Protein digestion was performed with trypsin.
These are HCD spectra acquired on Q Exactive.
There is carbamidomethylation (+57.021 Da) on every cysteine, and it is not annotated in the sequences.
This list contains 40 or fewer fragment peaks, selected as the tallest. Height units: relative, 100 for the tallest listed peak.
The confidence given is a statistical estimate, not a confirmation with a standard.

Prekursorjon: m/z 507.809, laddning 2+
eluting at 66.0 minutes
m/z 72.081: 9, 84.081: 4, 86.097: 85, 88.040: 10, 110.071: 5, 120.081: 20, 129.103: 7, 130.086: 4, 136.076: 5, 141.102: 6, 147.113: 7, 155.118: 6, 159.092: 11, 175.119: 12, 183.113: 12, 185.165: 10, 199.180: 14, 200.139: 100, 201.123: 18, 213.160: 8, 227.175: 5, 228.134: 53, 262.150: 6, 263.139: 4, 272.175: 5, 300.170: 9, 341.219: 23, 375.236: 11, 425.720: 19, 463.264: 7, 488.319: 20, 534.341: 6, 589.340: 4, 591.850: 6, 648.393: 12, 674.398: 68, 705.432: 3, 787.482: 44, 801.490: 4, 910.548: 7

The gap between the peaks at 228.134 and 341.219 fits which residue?
The distance between the peaks is 113.085, which fits the residue mass of leucine or isoleucine (L/I), 113.084.

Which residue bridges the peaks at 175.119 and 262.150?
The residue mass of serine (S) is 87.032, which matches the gap of 87.031.

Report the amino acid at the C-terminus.
R (arginine).

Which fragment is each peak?
y1 +R at 175.119; y2 +S at 262.150; y3 +L at 375.236; y4 +L at 488.319; y5 +W at 674.398; y6 +I at 787.482; b2 +NL at 228.134; b3 +I at 341.219; a2 at 200.139; int(LS-H2O) at 183.113; int(LI-CO) at 199.180; int(LS) at 201.123; int(LI) at 227.175; int(IW-CO) at 272.175; int(IW) at 300.170; immonium L/I at 86.097; immonium W at 159.092

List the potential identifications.
#1 NLIWLLSR - 0.99

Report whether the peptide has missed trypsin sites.
Zero.